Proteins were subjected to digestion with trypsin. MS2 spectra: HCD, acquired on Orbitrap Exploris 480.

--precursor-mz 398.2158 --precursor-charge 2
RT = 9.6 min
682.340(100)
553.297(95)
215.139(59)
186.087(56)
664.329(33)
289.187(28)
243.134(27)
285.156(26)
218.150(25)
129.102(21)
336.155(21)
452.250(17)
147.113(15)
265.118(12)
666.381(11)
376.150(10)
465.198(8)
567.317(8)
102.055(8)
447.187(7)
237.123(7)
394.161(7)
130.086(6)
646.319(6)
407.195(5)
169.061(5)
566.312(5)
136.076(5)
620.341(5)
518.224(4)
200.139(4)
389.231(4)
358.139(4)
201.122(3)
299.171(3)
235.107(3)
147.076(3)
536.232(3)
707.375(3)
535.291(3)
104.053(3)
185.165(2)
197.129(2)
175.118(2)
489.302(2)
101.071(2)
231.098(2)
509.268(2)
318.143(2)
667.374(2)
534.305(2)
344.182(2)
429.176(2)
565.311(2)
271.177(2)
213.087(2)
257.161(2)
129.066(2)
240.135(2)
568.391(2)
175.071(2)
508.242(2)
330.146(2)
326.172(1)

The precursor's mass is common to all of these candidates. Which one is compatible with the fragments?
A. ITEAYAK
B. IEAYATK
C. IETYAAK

Answer: C, IETYAAK.

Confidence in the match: 0.99
Fragment matches:
102.055: Imm-E
129.102: y1-H2O
130.086: y1-NH3
136.076: Imm-Y
147.113: y1
200.139: y2-H2O
201.122: y2-NH3
213.087: ET-H2O internal
215.139: a2
218.150: y2
231.098: ET internal
235.107: YA internal
237.123: TY-CO internal
243.134: b2
265.118: TY internal
271.177: y3-H2O
289.187: y3
318.143: TYA-H2O internal
326.172: b3-H2O
336.155: TYA internal
344.182: b3
376.150: ETY-H2O internal
394.161: ETY internal
407.195: TYAA internal
452.250: y4
465.198: ETYA internal
535.291: y5-H2O
553.297: y5
664.329: y6-H2O
682.340: y6